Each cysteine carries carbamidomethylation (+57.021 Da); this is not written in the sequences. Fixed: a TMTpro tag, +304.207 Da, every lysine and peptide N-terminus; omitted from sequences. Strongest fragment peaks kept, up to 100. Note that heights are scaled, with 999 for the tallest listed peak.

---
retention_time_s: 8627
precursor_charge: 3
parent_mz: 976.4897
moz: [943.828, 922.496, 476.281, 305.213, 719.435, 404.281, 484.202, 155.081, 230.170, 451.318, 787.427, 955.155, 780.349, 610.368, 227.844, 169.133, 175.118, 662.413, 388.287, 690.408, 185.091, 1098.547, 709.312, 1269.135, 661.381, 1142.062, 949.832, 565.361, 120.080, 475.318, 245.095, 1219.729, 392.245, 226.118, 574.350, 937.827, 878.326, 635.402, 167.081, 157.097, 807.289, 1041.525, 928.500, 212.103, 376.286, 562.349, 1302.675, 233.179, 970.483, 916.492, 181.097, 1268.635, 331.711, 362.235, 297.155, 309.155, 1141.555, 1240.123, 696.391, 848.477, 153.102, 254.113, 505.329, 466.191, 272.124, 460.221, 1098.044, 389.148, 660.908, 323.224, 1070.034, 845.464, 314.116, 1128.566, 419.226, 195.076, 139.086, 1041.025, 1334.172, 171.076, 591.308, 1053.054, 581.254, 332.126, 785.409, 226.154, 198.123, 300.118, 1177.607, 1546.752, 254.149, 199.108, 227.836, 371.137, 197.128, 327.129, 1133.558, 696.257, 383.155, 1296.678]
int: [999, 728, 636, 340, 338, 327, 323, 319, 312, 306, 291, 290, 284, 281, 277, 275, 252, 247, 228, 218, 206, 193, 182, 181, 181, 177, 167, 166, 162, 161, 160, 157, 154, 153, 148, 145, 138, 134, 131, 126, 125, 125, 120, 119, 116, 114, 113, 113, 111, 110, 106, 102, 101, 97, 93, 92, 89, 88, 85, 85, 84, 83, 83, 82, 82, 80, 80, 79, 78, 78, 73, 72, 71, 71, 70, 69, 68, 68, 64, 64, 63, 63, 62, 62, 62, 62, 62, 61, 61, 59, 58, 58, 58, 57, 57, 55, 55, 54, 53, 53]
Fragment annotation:
175.118  y1
476.281  y4
591.308  y5
787.427  y7
1219.729  y8
610.368  y8(2+)
1128.566  y18(2+)
392.245  b1
505.329  b2
574.350  b3-98
661.381  b4-98
845.464  b6-98
1177.607  b17-98(2+)
943.828  precursor-98(3+)
955.155  precursor-64(3+)
970.483  precursor-18(3+)
254.113  internal SPS-18
272.124  internal SPS
305.213  tag ion
Proposed sequence: SIS(ph)SPSVSSETM(ox)DKPVDLSTR [75%] / SISS(ph)PSVSSETM(ox)DKPVDLSTR [20%]
The peaks do not settle the modification site.
Protein: E3 SUMO-protein ligase RanBP2 (RANBP2, P49792)

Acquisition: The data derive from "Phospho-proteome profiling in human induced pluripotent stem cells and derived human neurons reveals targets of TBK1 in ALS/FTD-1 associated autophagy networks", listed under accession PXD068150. Sample species: Homo sapiens. Recorded for this sample: method: TMTpro 18-plex, Orbitrap HCD MS2. Protease for the digest: trypsin. Fragmented using HCD.